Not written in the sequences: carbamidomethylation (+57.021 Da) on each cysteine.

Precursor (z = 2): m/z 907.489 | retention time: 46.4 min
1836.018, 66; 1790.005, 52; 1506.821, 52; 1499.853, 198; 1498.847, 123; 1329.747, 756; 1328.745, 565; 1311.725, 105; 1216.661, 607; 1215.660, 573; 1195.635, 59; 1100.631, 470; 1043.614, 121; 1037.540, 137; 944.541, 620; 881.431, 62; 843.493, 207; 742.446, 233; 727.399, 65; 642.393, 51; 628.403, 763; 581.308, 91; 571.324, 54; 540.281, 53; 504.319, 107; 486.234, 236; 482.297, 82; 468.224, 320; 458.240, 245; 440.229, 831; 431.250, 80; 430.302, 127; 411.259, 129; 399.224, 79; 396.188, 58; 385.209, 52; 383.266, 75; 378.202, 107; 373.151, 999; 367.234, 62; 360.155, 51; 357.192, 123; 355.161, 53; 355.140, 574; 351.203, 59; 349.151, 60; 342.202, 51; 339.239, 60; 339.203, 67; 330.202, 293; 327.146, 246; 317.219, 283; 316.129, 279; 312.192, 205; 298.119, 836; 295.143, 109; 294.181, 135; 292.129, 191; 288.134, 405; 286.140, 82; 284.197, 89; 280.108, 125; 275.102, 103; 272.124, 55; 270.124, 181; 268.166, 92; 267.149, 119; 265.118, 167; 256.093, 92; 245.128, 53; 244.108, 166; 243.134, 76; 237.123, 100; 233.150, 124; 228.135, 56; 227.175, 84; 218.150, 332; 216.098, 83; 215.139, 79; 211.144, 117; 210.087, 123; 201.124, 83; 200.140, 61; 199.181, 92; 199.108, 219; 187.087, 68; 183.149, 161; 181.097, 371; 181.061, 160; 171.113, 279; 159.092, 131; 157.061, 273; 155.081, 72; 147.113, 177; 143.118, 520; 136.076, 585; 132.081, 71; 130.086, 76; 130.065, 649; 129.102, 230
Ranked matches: {"EWGILDGVTTNPTLVAK": "99%"}
PTMs: none | Calculated mass: 1812.9622 Da | Backbone bonds with an ion: 14 of 16 | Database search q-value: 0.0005 | From protein: Probable transaldolase (tal, B5Y9V1) | Taxon: Coprothermobacter proteolyticus
Fragment annotation:
y(1): 147.113
y(2): 218.150
y(3): 317.219
y(4): 430.302
y(6): 628.403
y(7): 742.446
y(8): 843.493
y(9): 944.541
y(10): 1043.614
y(11): 1100.631
y(12): 1215.660
y(13): 1328.745
y(15): 1498.847
b(2): 316.129
b(3): 373.151
b(4): 486.234
y(1)-H2O: 129.102
y(1)-NH3: 130.086
y(2)-H2O: 200.140
y(2)-NH3: 201.124
y(13)-NH3: 1311.725
b(2)-H2O: 298.119
b(3)-H2O: 355.140
b(4)-H2O: 468.224
b(5)-H2O: 581.308
a(2): 288.134
a(4): 458.240
internal GI-CO: 143.118
internal GI: 171.113
internal PT-H2O: 181.097
internal PT: 199.108
internal IL-CO: 199.181
internal TL: 215.139
internal TN: 216.098
internal IL: 227.175
internal WG: 244.108
internal DGV: 272.124
internal GIL: 284.197
internal LDG: 286.140
internal PTL-H2O: 294.181
internal PTL: 312.192
internal ILD: 342.202
internal WGI: 357.192
internal LDGV: 385.209
internal GILD: 399.224
internal PTLV: 411.259
internal PTLVA: 482.297
W immonium: 159.092
y(12) M+1: 1216.661
y(13) M+1: 1329.747
y(15) M+1: 1499.853

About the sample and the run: Experimental condition: organism: SEM1b microbial consortium (Ruminiclostridium thermocellum, Coprothermobacter proteolyticus, Methanothermobacter thermautotrophicus and others); material: cells from culture; medium: spruce cellulose medium; time: 13 h. Protein digestion was performed with trypsin. Fragmentation was carried out by HCD, with Q Exactive as the instrument.